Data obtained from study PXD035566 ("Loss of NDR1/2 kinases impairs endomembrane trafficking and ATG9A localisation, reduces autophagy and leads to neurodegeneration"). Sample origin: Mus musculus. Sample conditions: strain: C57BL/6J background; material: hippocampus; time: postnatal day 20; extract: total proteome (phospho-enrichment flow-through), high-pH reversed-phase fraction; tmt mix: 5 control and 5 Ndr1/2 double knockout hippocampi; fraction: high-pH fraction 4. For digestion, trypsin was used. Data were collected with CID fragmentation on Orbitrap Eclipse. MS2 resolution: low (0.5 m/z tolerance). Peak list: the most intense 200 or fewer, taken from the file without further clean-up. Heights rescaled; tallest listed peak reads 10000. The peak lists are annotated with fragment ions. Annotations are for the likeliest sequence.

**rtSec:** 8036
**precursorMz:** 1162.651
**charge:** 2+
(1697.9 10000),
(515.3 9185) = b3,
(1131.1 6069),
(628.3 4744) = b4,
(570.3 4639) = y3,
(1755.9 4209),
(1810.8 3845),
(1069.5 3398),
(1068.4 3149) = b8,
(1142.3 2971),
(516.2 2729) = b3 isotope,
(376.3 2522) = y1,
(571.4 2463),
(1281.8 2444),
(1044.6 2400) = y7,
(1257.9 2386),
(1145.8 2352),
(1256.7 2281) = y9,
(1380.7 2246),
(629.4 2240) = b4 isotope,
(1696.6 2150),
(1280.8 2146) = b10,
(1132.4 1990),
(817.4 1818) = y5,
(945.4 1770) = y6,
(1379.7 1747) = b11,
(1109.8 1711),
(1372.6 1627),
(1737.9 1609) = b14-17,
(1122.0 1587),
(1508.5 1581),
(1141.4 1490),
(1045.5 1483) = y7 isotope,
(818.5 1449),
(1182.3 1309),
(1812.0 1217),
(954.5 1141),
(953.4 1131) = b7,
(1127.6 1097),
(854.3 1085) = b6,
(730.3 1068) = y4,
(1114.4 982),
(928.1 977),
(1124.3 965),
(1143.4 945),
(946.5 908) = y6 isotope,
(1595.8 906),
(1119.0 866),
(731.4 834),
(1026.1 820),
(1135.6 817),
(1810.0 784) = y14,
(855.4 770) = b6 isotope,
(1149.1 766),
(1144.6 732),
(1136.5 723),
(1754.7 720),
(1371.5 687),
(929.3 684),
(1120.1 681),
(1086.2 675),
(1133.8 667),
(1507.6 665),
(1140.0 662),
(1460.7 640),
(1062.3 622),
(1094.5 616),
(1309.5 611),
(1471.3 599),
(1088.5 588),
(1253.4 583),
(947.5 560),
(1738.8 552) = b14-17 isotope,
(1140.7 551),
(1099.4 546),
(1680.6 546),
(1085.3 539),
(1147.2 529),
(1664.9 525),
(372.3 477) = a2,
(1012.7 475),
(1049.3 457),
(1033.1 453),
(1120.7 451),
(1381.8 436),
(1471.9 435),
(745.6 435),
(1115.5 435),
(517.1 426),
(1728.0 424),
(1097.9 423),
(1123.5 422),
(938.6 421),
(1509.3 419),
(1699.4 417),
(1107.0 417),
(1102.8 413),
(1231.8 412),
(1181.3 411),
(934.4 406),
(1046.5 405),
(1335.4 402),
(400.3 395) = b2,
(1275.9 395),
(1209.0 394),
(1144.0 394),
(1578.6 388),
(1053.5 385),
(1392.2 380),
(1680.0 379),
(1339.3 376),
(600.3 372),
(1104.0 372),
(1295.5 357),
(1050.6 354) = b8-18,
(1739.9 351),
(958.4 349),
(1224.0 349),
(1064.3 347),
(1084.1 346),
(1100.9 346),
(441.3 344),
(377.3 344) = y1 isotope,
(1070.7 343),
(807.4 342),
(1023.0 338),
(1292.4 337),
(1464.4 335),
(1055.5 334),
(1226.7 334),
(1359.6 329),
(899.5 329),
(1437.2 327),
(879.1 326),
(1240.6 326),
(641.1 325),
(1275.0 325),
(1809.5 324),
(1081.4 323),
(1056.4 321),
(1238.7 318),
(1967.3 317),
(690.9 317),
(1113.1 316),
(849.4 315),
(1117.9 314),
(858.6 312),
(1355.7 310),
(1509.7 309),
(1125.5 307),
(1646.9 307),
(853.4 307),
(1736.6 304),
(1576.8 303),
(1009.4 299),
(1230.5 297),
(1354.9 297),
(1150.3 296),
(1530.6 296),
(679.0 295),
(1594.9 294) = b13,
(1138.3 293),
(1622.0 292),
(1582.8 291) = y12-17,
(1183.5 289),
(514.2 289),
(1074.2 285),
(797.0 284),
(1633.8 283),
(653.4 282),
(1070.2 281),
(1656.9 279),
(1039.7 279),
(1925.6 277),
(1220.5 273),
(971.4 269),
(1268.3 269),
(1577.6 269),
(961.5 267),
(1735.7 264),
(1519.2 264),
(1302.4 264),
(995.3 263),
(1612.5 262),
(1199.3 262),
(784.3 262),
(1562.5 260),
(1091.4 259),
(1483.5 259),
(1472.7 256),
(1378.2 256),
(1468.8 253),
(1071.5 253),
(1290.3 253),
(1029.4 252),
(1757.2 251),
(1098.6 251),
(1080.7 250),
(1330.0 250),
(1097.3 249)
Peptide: (tmt)-GLDIPEVDLVVQSC(cam)PPK(tmt), confident, 99%
PTMs: a TMT 6/10/11-plex tag on the N-terminus, carbamidomethylation on C14 and a TMT 6/10/11-plex tag on K17; Formula: C98[13C]8H176N22[15N]2O31S; Calculated monoisotopic mass: 2323.2863 Da; Cleavages seen: 12 of 16; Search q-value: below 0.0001; Protein's organism: Mus musculus; Order not shown by the fragments: G1-L2, P5-E6, L9-V10